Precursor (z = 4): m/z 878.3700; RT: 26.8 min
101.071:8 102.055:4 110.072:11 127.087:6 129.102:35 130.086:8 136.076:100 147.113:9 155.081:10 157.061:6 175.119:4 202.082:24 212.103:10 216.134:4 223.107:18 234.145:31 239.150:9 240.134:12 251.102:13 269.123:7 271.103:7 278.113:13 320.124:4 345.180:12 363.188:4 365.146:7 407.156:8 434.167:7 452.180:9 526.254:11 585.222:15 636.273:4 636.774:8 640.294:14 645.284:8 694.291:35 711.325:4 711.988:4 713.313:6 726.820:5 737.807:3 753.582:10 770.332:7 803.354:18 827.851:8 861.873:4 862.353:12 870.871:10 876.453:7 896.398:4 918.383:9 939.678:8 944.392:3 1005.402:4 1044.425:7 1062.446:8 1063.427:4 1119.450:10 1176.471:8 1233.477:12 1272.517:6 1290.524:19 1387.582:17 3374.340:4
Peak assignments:
- 101.07: a1
- 102.06: imm(E)
- 110.07: imm(H)
- 127.09: int(PG-28)
- 129.10: y1-18
- 130.09: y1-17
- 136.08: imm(Y)
- 147.11: y1
- 155.08: int(PG)
- 202.08: int(SN)
- 212.10: int(PGG)
- 216.13: y2-18
- 223.11: int(SY-28)
- 234.15: y2
- 239.15: b2-18
- 240.13: b2-17
- 251.10: int(SY)
- 269.12: int(PGGG)
- 278.11: int(YN)
- 345.18: y3-18
- 363.19: y3
- 365.15: int(YSN)
- 407.16: int(NYE)
- 452.18: int(SYSN)
- 526.25: y4
- 640.29: y5
- 645.28: b12-18^2
- 694.29: y14^2
- 711.33: b6-17
- 726.82: b13-18^2
- 737.81: y15^2
- 770.33: b14-18^2
- 803.35: y6
- 827.85: b15-17^2
- 870.87: b16-18^2
- 896.40: b8-17
- 918.38: y7
- 1005.40: y8
- 1044.43: y9-18
- 1062.45: y9
- 1119.45: y10
- 1176.47: y11
- 1272.52: y13-18
- 1290.52: y13
- 1387.58: y14
First choice: QKGYNHGQGSYSYSNSYNSPGGGGGSDYNYESK at M+1
Confidence: 80%
Also possible: something else - 20%
Precursor neutral mass: 3509.451 Da (M+1 peak)

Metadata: The sample was prepared from Homo sapiens. Experimental condition: strain: HUVEC (primary human umbilical vein endothelial cells); material: endothelial cells; treatment: interleukin 1-beta; extract: nuclear protein fraction; method: label-free DDA, Q Exactive. Proteolysis: trypsin. Fragmented by HCD.